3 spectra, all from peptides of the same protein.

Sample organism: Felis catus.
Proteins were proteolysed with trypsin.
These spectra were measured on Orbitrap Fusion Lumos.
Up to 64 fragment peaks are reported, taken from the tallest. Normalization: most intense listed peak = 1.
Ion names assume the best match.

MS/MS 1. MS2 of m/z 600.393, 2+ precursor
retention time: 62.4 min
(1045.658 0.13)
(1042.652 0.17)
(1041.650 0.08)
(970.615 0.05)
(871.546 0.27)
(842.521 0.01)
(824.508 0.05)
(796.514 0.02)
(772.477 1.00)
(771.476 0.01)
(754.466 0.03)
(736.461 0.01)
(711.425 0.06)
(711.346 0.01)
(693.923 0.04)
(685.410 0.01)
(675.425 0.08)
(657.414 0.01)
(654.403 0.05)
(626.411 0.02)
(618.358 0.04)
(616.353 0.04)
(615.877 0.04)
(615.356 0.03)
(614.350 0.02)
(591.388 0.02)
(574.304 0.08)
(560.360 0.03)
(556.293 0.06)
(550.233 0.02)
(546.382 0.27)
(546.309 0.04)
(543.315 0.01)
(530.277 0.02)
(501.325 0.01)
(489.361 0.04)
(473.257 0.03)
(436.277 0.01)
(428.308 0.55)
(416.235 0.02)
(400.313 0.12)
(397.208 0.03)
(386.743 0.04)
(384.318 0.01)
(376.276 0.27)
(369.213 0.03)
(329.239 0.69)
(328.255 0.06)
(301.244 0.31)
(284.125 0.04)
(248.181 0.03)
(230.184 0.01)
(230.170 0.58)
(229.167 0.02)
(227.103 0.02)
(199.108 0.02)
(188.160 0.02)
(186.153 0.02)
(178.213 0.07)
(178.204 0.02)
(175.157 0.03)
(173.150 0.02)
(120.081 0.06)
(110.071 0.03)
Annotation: 199.108 (internal-PE-CO) | 227.103 (internal-PE) | 230.170 (tag ion) | 284.125 (internal-PEG) | 301.244 (a1) | 329.239 (b1) | 376.276 (y1) | 386.743 (y5^2) | 397.208 (internal-PEGI) | 400.313 (a2) | 428.308 (b2) | 436.277 (y6^2) | 489.361 (y2) | 546.382 (y3) | 591.388 (parent-H2O^2) | 626.411 (a4) | 654.403 (b4) | 657.414 (y4-H2O) | 675.425 (y4) | 711.425 (b5) | 754.466 (y5-H2O) | 772.477 (y5) | 796.514 (a6) | 824.508 (b6) | 871.546 (y6)
Top candidate: [+229.1629]-VVPEGIK[+229.1629]
Estimated probability: 0.99

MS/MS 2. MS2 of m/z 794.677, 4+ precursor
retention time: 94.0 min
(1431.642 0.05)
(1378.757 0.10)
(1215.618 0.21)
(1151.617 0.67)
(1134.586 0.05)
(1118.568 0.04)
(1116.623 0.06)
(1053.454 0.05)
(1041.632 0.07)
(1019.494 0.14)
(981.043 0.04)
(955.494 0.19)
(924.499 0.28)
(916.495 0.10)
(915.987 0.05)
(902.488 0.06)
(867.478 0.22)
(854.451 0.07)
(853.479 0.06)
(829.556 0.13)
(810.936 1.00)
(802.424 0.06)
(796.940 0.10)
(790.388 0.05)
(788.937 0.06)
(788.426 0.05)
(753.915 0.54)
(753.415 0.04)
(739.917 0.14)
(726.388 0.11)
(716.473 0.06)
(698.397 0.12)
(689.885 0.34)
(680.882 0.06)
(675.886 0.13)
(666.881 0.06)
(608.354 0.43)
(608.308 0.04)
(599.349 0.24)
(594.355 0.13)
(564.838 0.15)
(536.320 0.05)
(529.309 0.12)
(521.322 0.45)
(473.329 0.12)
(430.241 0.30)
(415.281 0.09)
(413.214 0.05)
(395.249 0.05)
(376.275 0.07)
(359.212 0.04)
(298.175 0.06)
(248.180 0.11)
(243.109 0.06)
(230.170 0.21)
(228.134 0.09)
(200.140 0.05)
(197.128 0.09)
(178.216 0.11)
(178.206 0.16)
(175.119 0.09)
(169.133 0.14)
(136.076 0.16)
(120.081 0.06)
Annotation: 136.076 (Imm-Y) | 169.133 (internal-PV-CO) | 175.119 (y1) | 197.128 (internal-PV) | 200.140 (internal-NI-CO) | 228.134 (internal-NI) | 230.170 (tag ion) | 243.109 (internal-QN) | 298.175 (internal-PVT) | 359.212 (b1) | 413.214 (y4-NH3) | 415.281 (b3^2) | 430.241 (y4) | 521.322 (b5^2) | 529.309 (y5) | 564.838 (b6^2) | 599.349 (b7-H2O^2) | 608.308 (y11^2) | 608.354 (b7^2) | 680.882 (b8-H2O^2) | 689.885 (b8^2) | 716.473 (b2) | 726.388 (y7-CH4SO) | 753.915 (b9^2) | 790.388 (y7) | 802.424 (b10-NH3^2) | 810.936 (b10^2) | 829.556 (b3) | 854.451 (y8-CH4SO) | 867.478 (b11^2) | 915.987 (b12-NH3^2) | 916.495 (b12-NH3^2 iso1) | 924.499 (b12^2) | 955.494 (y9-CH4SO) | 981.043 (b13^2) | 1019.494 (y9) | 1041.632 (b5) | 1118.568 (y10) | 1151.617 (y11-CH4SO) | 1215.618 (y11) | 1378.757 (b8)
Top candidate: [+229.1629]-EK[+229.1629]LPDSSYQNINIPVTQNM[+15.9949]VPSAR
Estimated probability: 0.99

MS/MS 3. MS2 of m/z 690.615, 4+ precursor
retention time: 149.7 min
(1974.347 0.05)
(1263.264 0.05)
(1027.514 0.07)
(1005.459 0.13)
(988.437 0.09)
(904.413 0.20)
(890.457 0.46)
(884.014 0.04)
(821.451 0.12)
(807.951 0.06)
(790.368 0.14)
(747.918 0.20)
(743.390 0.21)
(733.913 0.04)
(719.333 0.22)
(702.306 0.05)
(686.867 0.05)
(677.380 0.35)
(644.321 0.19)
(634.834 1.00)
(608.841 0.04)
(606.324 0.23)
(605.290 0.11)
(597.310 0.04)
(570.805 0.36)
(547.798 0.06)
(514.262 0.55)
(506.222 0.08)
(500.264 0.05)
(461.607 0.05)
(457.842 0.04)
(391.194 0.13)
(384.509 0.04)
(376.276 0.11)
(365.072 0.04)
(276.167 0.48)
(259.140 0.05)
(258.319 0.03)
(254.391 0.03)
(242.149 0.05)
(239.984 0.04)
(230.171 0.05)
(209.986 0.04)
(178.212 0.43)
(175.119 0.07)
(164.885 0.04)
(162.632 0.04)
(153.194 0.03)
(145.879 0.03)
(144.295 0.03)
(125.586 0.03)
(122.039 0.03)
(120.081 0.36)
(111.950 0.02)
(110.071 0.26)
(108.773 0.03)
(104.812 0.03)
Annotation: 110.071 (Imm-H) | 120.081 (Imm-F) | 175.119 (y1) | 230.171 (tag ion) | 242.149 (internal-LAG) | 259.140 (y2-NH3) | 276.167 (y2) | 391.194 (y3) | 506.222 (y4) | 514.262 (b7^2) | 570.805 (b8^2) | 605.290 (y5) | 606.324 (b9^2) | 634.834 (b10^2) | 644.321 (b4) | 702.306 (y6-NH3) | 719.333 (y6) | 743.390 (b5) | 747.918 (b12^2) | 790.368 (y7) | 821.451 (b13^2) | 890.457 (b6) | 904.413 (y8) | 988.437 (y9-NH3) | 1005.459 (y9) | 1027.514 (b7)
Top candidate: [+229.1629]-NNADVFHLAGLLFLTNANVDDTR
Estimated probability: 0.99

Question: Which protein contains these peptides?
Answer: Complement C5 (C5, A0ABI7X0N2).